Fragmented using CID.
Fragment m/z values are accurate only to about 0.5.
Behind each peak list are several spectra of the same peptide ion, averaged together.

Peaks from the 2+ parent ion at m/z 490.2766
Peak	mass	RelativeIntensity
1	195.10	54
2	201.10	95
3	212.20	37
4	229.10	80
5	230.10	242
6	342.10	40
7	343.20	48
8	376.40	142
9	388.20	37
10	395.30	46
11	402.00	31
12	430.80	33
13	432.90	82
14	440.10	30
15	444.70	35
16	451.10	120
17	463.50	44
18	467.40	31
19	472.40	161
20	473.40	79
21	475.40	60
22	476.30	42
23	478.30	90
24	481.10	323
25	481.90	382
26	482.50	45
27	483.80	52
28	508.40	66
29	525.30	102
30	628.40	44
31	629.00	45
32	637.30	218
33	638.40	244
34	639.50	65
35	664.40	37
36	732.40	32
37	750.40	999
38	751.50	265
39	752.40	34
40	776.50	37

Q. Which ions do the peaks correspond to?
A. {"750.40": "y6", "481.10": "prec-H2O++", "751.50": "y6 isotope", "230.10": "b2", "637.30": "y5", "472.40": "b4", "508.40": "y4", "343.20": "b3", "395.30": "y3", "212.20": "b2-H2O"}

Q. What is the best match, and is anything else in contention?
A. TQLELFTK (99%)